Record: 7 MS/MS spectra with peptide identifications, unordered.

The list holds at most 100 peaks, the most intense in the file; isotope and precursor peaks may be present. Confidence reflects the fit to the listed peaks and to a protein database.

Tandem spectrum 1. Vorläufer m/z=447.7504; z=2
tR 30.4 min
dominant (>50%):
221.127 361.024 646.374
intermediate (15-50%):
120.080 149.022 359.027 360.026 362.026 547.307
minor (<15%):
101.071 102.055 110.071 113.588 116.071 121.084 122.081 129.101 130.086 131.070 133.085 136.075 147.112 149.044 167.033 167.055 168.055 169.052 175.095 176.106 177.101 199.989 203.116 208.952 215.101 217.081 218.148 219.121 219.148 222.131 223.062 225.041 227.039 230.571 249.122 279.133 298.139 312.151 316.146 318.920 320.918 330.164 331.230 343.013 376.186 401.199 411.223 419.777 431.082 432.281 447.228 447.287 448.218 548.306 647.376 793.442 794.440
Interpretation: TFVDTIAK (very strong, 99%)
Matched peaks: [(120.080, "immonium F"), (121.084, "immonium F iso1"), (129.101, "y1-H2O"), (130.086, "y1-NH3"), (147.112, "y1"), (215.101, "int. VD"), (217.081, "int. DT"), (218.148, "y2"), (221.127, "a2"), (222.131, "a2 iso1"), (249.122, "b2"), (298.139, "int. VDT-H2O"), (312.151, "int. DTI-H2O"), (316.146, "int. VDT"), (330.164, "int. DTI"), (331.230, "y3"), (401.199, "int. DTIA"), (432.281, "y4"), (547.307, "y5"), (548.306, "y5 iso1"), (646.374, "y6"), (647.376, "y6 iso1"), (793.442, "y7"), (794.440, "y7 iso1")]

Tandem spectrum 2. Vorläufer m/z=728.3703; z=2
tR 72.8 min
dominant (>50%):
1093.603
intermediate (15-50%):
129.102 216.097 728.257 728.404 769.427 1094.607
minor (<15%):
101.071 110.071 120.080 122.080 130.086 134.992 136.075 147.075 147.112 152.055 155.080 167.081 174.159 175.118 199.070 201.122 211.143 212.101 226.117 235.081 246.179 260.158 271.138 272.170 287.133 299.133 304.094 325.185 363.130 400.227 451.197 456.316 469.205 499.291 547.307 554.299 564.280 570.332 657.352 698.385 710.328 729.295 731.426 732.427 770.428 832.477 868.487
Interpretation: SQM(+15.99)PQVAQAVQPR (very strong, 99%)
Matched peaks: [(101.071, "immonium Q"), (175.118, "y1"), (199.070, "b2-NH3"), (216.097, "b2"), (226.117, "int. PQ"), (271.138, "int. AQA"), (272.170, "y2"), (299.133, "b3-CH4SO"), (325.185, "int. PQV"), (363.130, "b3"), (400.227, "y3"), (499.291, "y4"), (547.307, "y10++"), (570.332, "y5"), (698.385, "y6"), (769.427, "y7"), (770.428, "y7 iso1"), (868.487, "y8"), (1093.603, "y10"), (1094.607, "y10 iso1")]

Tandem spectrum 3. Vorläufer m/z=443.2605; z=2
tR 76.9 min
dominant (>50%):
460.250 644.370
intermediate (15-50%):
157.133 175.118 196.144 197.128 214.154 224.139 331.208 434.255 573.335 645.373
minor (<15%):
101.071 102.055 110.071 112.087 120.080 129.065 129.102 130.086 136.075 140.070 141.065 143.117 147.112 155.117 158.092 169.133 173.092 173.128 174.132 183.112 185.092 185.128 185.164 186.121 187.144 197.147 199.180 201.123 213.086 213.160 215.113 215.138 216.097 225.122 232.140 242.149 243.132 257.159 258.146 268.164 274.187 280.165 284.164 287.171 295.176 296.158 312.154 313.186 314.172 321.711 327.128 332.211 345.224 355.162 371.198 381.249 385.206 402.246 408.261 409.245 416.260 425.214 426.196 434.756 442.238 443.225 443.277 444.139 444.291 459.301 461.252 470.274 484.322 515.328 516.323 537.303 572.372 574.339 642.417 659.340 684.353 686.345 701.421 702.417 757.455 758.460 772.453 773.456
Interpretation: QLAIEVGR (very strong, 99%)
Matched peaks: [(101.071, "a1"), (102.055, "immonium E"), (112.087, "immonium R-NH3"), (157.133, "int. LA-CO"), (158.092, "y1-NH3"), (175.118, "y1"), (185.128, "int. LA"), (214.154, "a2"), (215.113, "y2-NH3"), (215.138, "int. IE-CO"), (224.139, "b2-H2O"), (225.122, "b2-NH3"), (232.140, "y2"), (242.149, "b2"), (243.132, "int. IE"), (287.171, "y5++"), (295.176, "b3-H2O"), (296.158, "b3-NH3"), (313.186, "b3"), (314.172, "int. AIE"), (331.208, "y3"), (332.211, "y3 iso1"), (408.261, "b4-H2O"), (409.245, "b4-NH3"), (434.255, "p-H2O++"), (434.756, "p-H2O++ iso1"), (442.238, "y4-H2O"), (460.250, "y4"), (461.252, "y4 iso1"), (537.303, "b5-H2O"), (573.335, "y5"), (574.339, "y5 iso1"), (644.370, "y6"), (645.373, "y6 iso1"), (757.455, "y7"), (758.460, "y7 iso1")]

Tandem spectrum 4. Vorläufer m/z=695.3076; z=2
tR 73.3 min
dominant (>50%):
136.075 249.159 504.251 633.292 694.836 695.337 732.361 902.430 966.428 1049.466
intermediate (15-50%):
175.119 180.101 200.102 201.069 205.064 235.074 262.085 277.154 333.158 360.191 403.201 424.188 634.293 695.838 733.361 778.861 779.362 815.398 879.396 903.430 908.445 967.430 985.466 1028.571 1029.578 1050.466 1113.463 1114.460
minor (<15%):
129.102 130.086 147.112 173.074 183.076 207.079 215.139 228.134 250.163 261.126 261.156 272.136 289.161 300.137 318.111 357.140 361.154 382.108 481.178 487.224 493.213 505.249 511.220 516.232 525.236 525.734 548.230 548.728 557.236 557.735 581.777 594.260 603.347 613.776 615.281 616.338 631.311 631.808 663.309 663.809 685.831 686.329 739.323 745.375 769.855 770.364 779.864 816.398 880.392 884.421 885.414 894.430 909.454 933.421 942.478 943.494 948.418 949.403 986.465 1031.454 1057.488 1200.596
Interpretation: YLM(+15.99)SM(+15.99)VETNNR (very strong, 99%)
Matched peaks: [(136.075, "immonium Y"), (175.119, "y1"), (207.079, "int. M(+15.99)S-CO"), (235.074, "int. M(+15.99)S"), (249.159, "a2"), (250.163, "a2 iso1"), (261.126, "int. LM(+15.99)"), (272.136, "y2-NH3"), (277.154, "b2"), (289.161, "y2"), (360.191, "b3-CH4SO"), (382.108, "int. M(+15.99)SM(+15.99)"), (403.201, "y3"), (424.188, "b3"), (481.178, "int. M(+15.99)SM(+15.99)V"), (487.224, "y4-NH3"), (493.213, "b4-H2O"), (504.251, "y4"), (511.220, "b4"), (525.236, "y9-CH4SO++"), (525.734, "y9-CH4SO++ iso1"), (548.230, "y9-H2O++"), (548.728, "y9-H2O++ iso1"), (557.236, "y9++"), (557.735, "y9++ iso1"), (581.777, "y10-CH4SO++"), (594.260, "b5-CH4SO"), (613.776, "y10++"), (615.281, "y5-H2O"), (633.292, "y5"), (634.293, "y5 iso1"), (663.309, "p-CH4SO++"), (663.809, "p-CH4SO++ iso1"), (732.361, "y6"), (733.361, "y6 iso1"), (815.398, "y7-CH4SO"), (816.398, "y7-CH4SO iso1"), (879.396, "y7"), (880.392, "y7 iso1"), (902.430, "y8-CH4SO"), (903.430, "y8-CH4SO iso1"), (948.418, "y8-H2O"), (949.403, "y8-NH3"), (966.428, "y8"), (967.430, "y8 iso1"), (1049.466, "y9-CH4SO"), (1050.466, "y9-CH4SO iso1"), (1113.463, "y9"), (1114.460, "y9 iso1")]

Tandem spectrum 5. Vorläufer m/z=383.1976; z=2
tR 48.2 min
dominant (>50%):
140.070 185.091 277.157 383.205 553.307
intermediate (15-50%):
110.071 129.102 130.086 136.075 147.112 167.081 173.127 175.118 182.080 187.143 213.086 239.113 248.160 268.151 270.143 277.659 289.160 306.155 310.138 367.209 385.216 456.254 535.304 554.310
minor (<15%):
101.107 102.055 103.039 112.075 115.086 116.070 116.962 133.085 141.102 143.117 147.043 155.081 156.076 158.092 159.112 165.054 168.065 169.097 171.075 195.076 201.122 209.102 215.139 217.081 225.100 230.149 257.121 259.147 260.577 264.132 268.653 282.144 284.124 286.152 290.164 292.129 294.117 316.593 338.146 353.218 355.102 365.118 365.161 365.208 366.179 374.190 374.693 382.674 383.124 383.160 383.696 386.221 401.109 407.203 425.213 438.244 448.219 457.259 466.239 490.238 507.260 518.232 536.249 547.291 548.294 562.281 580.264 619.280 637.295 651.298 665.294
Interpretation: (-17.03)-QTPAHTK (very strong, 99%)
Matched peaks: [(101.107, "immonium K"), (110.071, "immonium H"), (129.102, "y1-H2O"), (130.086, "y1-NH3"), (141.102, "int. PA-CO"), (147.112, "y1"), (169.097, "int. PA"), (185.091, "a2"), (195.076, "b2-H2O"), (209.102, "int. AH"), (213.086, "b2"), (230.149, "y2-H2O"), (239.113, "int. HT"), (248.160, "y2"), (268.151, "y5-H2O++"), (268.653, "y5-H2O++ iso1"), (270.143, "int. TPA"), (277.157, "y5++"), (277.659, "y5++ iso1"), (282.144, "a3"), (292.129, "b3-H2O"), (306.155, "int. PAH"), (310.138, "b3"), (367.209, "y3-H2O"), (374.190, "p-H2O++"), (374.693, "p-H2O++ iso1"), (385.216, "y3"), (386.221, "y3 iso1"), (407.203, "int. TPAH"), (438.244, "y4-H2O"), (456.254, "y4"), (457.259, "y4 iso1"), (490.238, "a5"), (518.232, "b5"), (553.307, "y5"), (554.310, "y5 iso1"), (619.280, "b6")]

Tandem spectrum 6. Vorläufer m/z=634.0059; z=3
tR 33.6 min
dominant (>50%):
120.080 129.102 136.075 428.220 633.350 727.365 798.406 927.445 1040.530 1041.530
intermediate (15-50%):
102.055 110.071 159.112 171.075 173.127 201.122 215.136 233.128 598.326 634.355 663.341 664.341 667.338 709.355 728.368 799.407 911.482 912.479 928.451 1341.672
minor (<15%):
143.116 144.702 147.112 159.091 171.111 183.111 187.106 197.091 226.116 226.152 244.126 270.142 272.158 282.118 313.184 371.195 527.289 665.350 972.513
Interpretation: LGTSTVSTIELAEAVHGSK (very strong, 99%)
Matched peaks: [(102.055, "immonium E"), (110.071, "immonium H"), (129.102, "y1-H2O"), (143.116, "a2"), (147.112, "y1"), (159.112, "int. VS-CO"), (171.111, "b2"), (173.127, "int. TV-CO"), (183.111, "int. TV-H2O"), (187.106, "int. VS"), (201.122, "int. TV"), (215.136, "int. TI"), (272.158, "b3"), (282.118, "int. HGS"), (428.220, "y4"), (527.289, "y5"), (598.326, "y6"), (709.355, "y7-H2O"), (727.365, "y7"), (728.368, "y7 iso1"), (798.406, "y8"), (799.407, "y8 iso1"), (911.482, "y9"), (912.479, "y9 iso1"), (1040.530, "y10"), (1041.530, "y10 iso1"), (1341.672, "y13")]

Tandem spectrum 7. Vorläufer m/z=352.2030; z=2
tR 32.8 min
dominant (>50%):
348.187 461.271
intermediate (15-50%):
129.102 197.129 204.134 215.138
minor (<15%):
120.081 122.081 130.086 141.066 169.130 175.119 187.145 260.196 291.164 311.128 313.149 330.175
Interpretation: ELLGSGK (very strong, 99%)
Matched peaks: [(129.102, "y1-H2O"), (130.086, "y1-NH3"), (204.134, "y2"), (215.138, "a2"), (291.164, "y3"), (330.175, "y4-H2O"), (348.187, "y4"), (461.271, "y5")]

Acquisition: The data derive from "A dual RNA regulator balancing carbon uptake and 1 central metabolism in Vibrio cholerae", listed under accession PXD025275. Sample: Vibrio cholerae O1 biovar El Tor str. N16961. Anti-FLAG co-immunoprecipitation from mid-log LB cultures; SP3 cleanup, reduction, alkylation, trypsin digestion; nanoLC on Acclaim PepMap C18 (50 cm) coupled to Q Exactive Plus; Proteome Discoverer SequestHT search. The sample: material: cell lysate immunoprecipitate; genotype: wild type with SPA-tagged vcdP over-expression plasmid; treatment: anti-FLAG pull-down; medium: LB; time: mid-log phase. For digestion, trypsin was used. For these measurements the instrument was Q Exactive Plus and fragmentation was done by HCD.